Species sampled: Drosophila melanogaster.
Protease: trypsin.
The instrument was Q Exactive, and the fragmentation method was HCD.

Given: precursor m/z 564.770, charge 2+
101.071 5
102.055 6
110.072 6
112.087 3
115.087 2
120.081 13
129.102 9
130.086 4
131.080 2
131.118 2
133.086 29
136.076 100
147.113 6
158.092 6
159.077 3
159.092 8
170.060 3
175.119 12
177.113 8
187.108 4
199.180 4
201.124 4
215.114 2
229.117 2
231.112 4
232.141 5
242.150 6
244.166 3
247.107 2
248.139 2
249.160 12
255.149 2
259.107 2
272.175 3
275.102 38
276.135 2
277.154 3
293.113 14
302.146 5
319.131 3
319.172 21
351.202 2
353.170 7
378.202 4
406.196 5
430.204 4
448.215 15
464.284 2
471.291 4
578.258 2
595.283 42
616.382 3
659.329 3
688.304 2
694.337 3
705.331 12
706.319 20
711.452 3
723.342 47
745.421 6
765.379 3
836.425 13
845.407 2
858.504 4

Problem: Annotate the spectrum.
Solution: 175.119: y1; 232.141: y2; 319.172: y3; 448.215: y4; 595.283: y5; 723.342: y6; 836.425: y7; 293.113: b2; 406.196: b3; 158.092: y1-NH3; 215.114: y2-NH3; 302.146: y3-NH3; 430.204: y4-H2O; 578.258: y5-NH3; 705.331: y6-H2O; 706.319: y6-NH3; 353.170: y6-H2O^2; 275.102: b2-H2O; 102.055: a1; 378.202: a3; 242.150: internal IQ; 248.139: internal QF-CO; 249.160: internal YI-CO; 276.135: internal QF; 277.154: internal YI; 101.071: Imm-Q; 112.087: Imm-R-NH3; 120.081: Imm-F; 136.076: Imm-Y

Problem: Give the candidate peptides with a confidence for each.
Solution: (+42.01)-SYIQFESGR, probability 99%

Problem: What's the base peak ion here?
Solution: Ion Imm-Y is the peak at m/z 136.076: the immonium ion of tyrosine.